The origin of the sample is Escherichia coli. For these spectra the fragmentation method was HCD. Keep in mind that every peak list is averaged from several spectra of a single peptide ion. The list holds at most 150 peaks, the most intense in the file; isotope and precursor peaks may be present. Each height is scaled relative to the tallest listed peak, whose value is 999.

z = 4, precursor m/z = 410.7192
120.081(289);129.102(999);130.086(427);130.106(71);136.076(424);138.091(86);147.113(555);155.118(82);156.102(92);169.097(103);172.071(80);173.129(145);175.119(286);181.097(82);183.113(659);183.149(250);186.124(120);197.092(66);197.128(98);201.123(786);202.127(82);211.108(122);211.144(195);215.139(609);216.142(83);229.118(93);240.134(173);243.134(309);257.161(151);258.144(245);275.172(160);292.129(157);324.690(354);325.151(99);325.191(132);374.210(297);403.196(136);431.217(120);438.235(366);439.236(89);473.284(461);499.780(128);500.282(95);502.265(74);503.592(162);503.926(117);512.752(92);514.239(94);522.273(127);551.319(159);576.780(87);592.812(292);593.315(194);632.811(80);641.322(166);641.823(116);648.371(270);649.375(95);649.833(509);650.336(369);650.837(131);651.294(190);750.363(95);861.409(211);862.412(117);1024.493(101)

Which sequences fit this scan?
* IEVNGEGRHPLYQK (99%)

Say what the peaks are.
{"129.10": "y1-H2O", "130.09": "y1-NH3", "130.11": "y1-H2O 13C", "136.08": "imm. Y", "138.09": "y2++", "147.11": "y1", "172.07": "internal NG", "183.15": "internal PL-CO", "201.12": "internal EV-CO", "202.13": "internal EV-CO 13C", "211.11": "y3-NH3++", "211.14": "internal PL", "215.14": "a2", "216.14": "a2 13C", "229.12": "internal EV", "243.13": "b2", "257.16": "y2-H2O", "258.14": "y2-NH3", "275.17": "y2", "292.13": "internal YQ", "324.69": "y5++", "325.19": "y5++ 13C", "374.21": "internal PLY", "438.24": "y3", "439.24": "y3 13C", "499.78": "y8++", "500.28": "y8++ 13C", "502.27": "internal PLYQ", "551.32": "y4", "592.81": "y10++", "593.32": "y10++ 13C", "641.32": "y11-NH3++", "641.82": "y11-NH3++ 13C", "648.37": "y5", "649.38": "y5 13C", "649.83": "y11++", "650.34": "y11++ 13C", "650.84": "y11++ 13C2"}